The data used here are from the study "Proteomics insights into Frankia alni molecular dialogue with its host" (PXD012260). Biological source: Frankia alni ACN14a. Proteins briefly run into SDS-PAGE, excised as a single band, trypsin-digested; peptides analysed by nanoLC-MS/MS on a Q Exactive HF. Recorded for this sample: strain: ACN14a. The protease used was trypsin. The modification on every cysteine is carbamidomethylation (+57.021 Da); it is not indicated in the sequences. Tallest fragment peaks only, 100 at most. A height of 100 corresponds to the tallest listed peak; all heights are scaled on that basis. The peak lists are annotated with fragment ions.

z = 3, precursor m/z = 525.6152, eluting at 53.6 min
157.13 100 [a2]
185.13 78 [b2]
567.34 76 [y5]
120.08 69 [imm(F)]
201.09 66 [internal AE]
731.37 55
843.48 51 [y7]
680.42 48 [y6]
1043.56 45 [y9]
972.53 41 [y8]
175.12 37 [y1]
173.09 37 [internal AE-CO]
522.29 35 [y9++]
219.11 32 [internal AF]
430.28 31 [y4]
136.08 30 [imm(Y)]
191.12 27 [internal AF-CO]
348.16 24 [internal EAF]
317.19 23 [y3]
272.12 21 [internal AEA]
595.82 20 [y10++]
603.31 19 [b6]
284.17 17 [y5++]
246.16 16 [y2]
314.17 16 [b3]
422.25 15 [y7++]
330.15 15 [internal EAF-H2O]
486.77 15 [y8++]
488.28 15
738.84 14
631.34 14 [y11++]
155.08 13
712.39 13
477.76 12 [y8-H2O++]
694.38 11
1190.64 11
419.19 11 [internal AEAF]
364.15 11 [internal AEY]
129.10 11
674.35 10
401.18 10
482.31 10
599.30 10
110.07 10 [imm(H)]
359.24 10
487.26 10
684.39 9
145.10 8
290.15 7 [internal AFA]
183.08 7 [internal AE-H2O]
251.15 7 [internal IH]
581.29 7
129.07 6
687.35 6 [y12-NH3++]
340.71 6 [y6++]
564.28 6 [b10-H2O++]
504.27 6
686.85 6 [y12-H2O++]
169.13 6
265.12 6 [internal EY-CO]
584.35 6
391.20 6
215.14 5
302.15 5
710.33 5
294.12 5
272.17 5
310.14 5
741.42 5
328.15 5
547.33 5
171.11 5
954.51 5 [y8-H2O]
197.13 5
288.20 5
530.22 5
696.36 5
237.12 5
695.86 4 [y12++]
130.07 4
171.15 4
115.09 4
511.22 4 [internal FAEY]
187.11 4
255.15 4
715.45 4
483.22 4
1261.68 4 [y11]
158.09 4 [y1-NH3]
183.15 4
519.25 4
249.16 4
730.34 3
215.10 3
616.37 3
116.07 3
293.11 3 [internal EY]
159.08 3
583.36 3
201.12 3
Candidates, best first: {"LAEAFAEYIHLAAR": "99%"}
PTMs: none | Molecular formula: C73H111N19O20 | Precursor mass error: -1.0 ppm | Bond coverage: 12 of 13 | Source protein: Methionine synthase (metH, Q0RU92) | Location: 1071-1084 | Organism: Frankia alni | Precursor neutral mass: 1573.824 Da | Residues the ladder does not order: L1-A2